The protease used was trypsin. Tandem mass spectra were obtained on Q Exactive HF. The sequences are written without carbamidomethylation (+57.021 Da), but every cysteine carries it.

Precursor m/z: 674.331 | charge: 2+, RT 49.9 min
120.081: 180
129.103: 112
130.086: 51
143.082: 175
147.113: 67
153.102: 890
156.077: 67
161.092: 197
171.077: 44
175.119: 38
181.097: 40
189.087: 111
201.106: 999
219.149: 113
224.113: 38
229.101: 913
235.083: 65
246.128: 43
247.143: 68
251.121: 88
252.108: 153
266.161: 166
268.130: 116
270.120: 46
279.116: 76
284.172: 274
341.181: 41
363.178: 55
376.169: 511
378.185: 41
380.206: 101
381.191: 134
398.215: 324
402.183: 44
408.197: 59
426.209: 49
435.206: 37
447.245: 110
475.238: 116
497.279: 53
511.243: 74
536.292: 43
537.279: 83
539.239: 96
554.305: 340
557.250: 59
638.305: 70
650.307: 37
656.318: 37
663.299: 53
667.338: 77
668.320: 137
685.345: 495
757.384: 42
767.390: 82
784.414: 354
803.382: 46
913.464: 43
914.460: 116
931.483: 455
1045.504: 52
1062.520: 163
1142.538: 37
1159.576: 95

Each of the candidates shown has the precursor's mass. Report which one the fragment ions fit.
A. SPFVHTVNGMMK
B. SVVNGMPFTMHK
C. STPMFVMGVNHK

Choice C (STPMFVMGVNHK).

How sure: 99%
Marked peaks: 201.11 (internal-PM-CO), 229.10 (internal-PM), 376.17 (internal-PMF), 685.35 (y6), 931.48 (y8), 784.41 (y7), 554.31 (y5), 398.22 (y3), 284.17 (y2), 161.09 (a2), 120.08 (F immonium), 266.16 (y2-H2O), 1062.52 (y9), 252.11 (internal-NH), 668.32 (y6-NH3), 381.19 (y3-NH3), 914.46 (y8-NH3), 475.24 (internal-PMFV), 268.13 (b3-H2O), 219.15 (internal-FV-CO), 129.10 (y1-H2O), 189.09 (b2), 380.21 (y3-H2O), 1159.58 (y10), 251.12 (internal-MF-CO), 537.28 (y5-NH3), 767.39 (y7-NH3), 279.12 (internal-MF), 247.14 (internal-FV), 147.11 (y1), 408.20 (internal-GVNH), 663.30 (internal-PMFVMG), 497.28 (y4), 1045.50 (y9-NH3), 130.09 (y1-NH3), 402.18 (internal-MGVN), 171.08 (b2-H2O), 378.19 (internal-MFV), 224.11 (internal-NH-CO), 435.21 (internal-FVMG)